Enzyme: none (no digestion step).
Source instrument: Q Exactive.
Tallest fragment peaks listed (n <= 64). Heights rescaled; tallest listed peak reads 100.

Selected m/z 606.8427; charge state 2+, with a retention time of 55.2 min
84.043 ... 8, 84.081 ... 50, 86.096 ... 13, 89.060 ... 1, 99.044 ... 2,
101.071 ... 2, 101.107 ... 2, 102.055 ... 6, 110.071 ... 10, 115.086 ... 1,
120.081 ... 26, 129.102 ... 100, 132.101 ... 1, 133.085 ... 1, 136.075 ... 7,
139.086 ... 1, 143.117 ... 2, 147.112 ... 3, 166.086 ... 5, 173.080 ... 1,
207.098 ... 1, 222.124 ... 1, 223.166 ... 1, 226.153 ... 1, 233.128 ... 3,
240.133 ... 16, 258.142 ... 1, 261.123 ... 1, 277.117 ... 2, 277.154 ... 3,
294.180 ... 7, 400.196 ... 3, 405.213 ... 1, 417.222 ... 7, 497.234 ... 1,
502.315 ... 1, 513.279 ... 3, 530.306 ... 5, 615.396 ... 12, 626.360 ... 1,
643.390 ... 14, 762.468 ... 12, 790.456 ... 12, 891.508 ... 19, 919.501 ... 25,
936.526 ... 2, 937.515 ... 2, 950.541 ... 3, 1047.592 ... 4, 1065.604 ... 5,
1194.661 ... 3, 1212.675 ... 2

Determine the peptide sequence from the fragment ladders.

Precursor m/z 606.8427 at 2+ works out to 1211.671 Da neutral mass.

Here is the b series, read from the N-terminus and starting from a proton (1.007):
b2 261.123: +260.116 = possibly L/I + M(+15.99), or P + Y
b3 417.222: +156.099 = R
b4 530.306: +113.084 = L/I
b5 643.390: +113.084 = L/I
b6 790.456: +147.066 = F
b7 919.501: +129.045 = E
b8 1047.592: +128.091 = K
From the final b ion to the whole peptide (MH+ minus water): 147.08 = F

That gives [260.116]RLLFEKF; these steps do not settle the rest. L = Leu or Ile.

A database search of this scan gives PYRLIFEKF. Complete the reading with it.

The gap of 260.116 is PY, calculated 260.116.
The peptide's calculated mass is 1211.670 Da.

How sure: 99%
Assignments:
84.043  imm E-H2O
84.081  imm K-NH3
86.096  imm L/I
101.107  imm K
102.055  imm E
120.081  imm F
136.075  imm Y
166.086  y1
233.128  a2
261.123  b2
277.154  y2-NH3
294.180  y2
400.196  b3-NH3
405.213  y3-H2O
417.222  b3
502.315  a4
513.279  b4-NH3
530.306  b4
615.396  a5
626.360  b5-NH3
643.390  b5
762.468  a6
790.456  b6
891.508  a7
919.501  b7
1047.592  b8
1212.675  precursor